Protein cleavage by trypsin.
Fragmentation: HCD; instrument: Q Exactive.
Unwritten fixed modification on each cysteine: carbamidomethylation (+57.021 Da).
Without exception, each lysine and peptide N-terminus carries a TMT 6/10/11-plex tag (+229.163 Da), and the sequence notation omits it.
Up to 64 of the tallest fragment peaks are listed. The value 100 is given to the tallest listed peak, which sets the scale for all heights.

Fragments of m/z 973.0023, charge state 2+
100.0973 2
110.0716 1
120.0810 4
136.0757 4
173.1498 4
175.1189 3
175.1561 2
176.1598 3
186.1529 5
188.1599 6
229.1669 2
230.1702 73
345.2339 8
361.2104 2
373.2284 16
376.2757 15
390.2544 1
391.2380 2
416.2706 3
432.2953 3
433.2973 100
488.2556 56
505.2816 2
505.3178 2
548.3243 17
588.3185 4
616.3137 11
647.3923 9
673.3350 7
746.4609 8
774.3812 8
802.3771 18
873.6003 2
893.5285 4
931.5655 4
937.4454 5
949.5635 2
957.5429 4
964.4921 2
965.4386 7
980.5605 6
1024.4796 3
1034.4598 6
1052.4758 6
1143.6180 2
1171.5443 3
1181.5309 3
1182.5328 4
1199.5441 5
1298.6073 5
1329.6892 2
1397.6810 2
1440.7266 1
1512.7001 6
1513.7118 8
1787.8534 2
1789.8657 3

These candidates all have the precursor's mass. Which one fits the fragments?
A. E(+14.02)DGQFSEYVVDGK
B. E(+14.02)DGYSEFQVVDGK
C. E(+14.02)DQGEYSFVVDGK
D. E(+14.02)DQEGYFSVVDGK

C - E(+14.02)DQGEYSFVVDGK. Matched b and y ions: 12 for A, 11 for B, 20 for C and 17 for D.

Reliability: 90%
Fragment annotation:
120.08  imm. F
136.08  imm. Y
230.17  intact tag
345.23  a1
373.23  b1
376.28  y1
416.27  y2-NH3
433.30  y2
488.26  b2
548.32  y3
588.32  a3
616.31  b3
647.39  y4
673.34  b4
746.46  y5
774.38  a5
802.38  b5
893.53  y6
937.45  a6
964.49  prec-NH3²⁺
965.44  b6
980.56  y7
1024.48  a7
1034.46  b7-H2O
1052.48  b7
1143.62  y8
1171.54  a8
1181.53  b8-H2O
1182.53  b8-H2O isotope
1199.54  b8
1298.61  b9
1329.69  y10
1397.68  b10
1440.73  y11-NH3
1512.70  b11
1513.71  b11 isotope